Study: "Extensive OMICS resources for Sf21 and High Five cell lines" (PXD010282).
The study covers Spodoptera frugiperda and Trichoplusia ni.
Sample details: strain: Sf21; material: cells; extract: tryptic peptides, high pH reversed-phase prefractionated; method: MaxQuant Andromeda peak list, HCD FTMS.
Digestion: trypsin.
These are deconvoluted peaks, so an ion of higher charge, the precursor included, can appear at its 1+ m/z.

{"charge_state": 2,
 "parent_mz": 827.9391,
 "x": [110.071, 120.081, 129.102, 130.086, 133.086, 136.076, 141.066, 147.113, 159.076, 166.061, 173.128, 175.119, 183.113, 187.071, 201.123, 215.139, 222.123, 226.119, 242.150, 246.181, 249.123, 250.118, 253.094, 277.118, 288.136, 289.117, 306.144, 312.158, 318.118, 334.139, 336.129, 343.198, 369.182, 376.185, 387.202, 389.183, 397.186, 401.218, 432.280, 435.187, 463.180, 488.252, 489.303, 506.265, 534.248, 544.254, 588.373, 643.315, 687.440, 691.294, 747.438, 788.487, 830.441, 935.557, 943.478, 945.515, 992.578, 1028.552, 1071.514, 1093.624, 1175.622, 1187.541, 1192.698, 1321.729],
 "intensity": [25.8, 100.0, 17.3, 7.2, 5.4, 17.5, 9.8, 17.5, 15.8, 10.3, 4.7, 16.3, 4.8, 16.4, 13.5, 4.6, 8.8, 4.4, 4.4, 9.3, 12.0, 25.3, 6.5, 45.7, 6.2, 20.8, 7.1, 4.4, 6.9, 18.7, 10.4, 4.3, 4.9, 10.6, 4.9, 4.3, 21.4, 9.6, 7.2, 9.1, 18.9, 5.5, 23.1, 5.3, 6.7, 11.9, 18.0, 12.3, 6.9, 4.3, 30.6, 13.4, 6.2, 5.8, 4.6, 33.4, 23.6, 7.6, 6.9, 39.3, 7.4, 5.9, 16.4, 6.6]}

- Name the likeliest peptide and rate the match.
  N[Deamidated]AFEVTGFTVVGSVVK (98%)

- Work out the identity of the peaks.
  120.081 [F immonium], 129.102 [y1-H2O], 130.086 [y1-NH3], 147.113 [y1], 159.076 [a2], 173.128 [internal VT-CO], 183.113 [internal VT-H2O], 187.071 [b2], 201.123 [internal VT], 246.181 [y2], 249.123 [internal FT], 277.118 [internal FE], 306.144 [a3], 334.139 [b3], 343.198 [internal VVGS], 376.185 [internal FEV], 432.280 [y4], 435.187 [a4], 463.180 [b4], 489.303 [y5], 588.373 [y6], 687.440 [y7], 788.487 [y8], 935.557 [y9], 992.578 [y10], 1093.624 [y11], 1192.698 [y12], 1321.729 [y13]

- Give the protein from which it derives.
  SFRICE_011490 (SFRICE_011490, A0A2H1VYC3, Spodoptera frugiperda), residues 311 to 326; it is shared, with other genes numbering 1.

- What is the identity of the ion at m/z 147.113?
  The ion y1 accounts for m/z 147.113: the last residue (K), charge 1+.